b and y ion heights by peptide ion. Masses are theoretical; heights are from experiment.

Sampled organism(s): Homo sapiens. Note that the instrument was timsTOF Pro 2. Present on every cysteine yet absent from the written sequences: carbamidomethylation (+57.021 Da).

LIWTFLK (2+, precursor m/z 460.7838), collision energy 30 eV
407.265	422	y3
413.255	105	b3
508.313	266	y4
694.392	999	y5
807.476	221	y6

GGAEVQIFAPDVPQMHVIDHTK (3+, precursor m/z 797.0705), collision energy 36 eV
248.160	115	y2
315.130	493	b4
385.219	245	y3
414.198	287	b5
425.233	49	y7(2+)
500.246	127	y4
542.257	999	b6
554.782	180	y9(2+)
603.308	295	y10(2+)
613.330	235	y5
652.843	546	y11(2+)
655.341	374	b7
710.356	237	y12(2+)
712.399	121	y6
758.882	837	y13(2+)
794.401	643	y14(2+)
802.409	394	b8
849.458	150	y7
867.935	697	y15(2+)
873.446	111	b9
888.941	204	b17(2+)
924.477	423	y16(2+)
980.498	324	y8
988.507	587	y17(2+)
1002.996	107	b19(2+)
1038.041	168	y18(2+)
1085.526	87	b11
1102.562	154	y19(2+)
1108.557	105	y9
1184.595	129	b12
1205.609	243	y10
1304.678	20	y11
1419.705	131	y12
1516.758	172	y13
1677.805	18	b16

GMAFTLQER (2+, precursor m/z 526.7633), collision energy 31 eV
432.220	259	y3
545.304	472	y4
646.352	380	y5
793.420	639	y6
864.457	999	y7

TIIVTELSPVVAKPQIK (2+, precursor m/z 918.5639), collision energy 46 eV
215.139	745	b2
328.223	455	b3
427.292	477	b4
485.308	999	y4
528.339	634	b5
613.403	932	y5
657.382	574	b6
684.440	679	y6
770.466	723	b7
783.509	529	y7
857.498	835	b8
979.630	686	y9
1066.662	872	y10
1152.688	291	b11
1179.746	403	y11
1409.836	529	y13
1508.905	522	y14

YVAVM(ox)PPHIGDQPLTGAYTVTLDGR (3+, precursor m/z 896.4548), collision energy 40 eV
232.140	194	y2
263.139	385	b2
334.176	248	b3
347.167	214	y3
433.245	92	b4
460.251	198	y4
462.743	22	y8(2+)
526.772	261	y10(2+)
541.279	106	b10(2+)
561.299	310	y5
577.296	191	y11(2+)
580.280	999	b5
660.367	394	y6
662.821	301	b12(2+)
682.364	171	y13(2+)
711.348	398	b13(2+)
746.394	155	y14(2+)
761.415	263	y7
767.890	248	b14(2+)
818.414	232	b15(2+)
832.418	20	y16(2+)
846.924	160	b16(2+)
882.443	151	b17(2+)
888.960	223	y17(2+)
924.479	205	y8
957.489	203	y18(2+)
963.975	230	b18(2+)
995.516	144	y9
1006.016	207	y19(2+)
1014.498	272	b19(2+)
1052.537	200	y10
1054.542	301	y20(2+)
1128.060	216	y21(2+)
1153.585	142	y11
1177.594	234	y22(2+)
1196.577	248	b11
1213.113	484	y23(2+)
1228.612	171	b23(2+)
1262.647	281	y24(2+)
1266.669	130	y12
1324.635	128	b12
1363.722	79	y13
1534.772	52	b14

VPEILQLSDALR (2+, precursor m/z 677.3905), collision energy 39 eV
288.203	178	y2
326.171	334	b3
359.240	187	y3
439.255	217	b4
474.267	159	y4
552.339	148	b5
561.299	278	y5
674.383	812	y6
680.398	182	b6
793.482	204	b7
802.442	686	y7
915.526	999	y8
1028.610	202	y9
1157.652	215	y10
1254.705	85	y11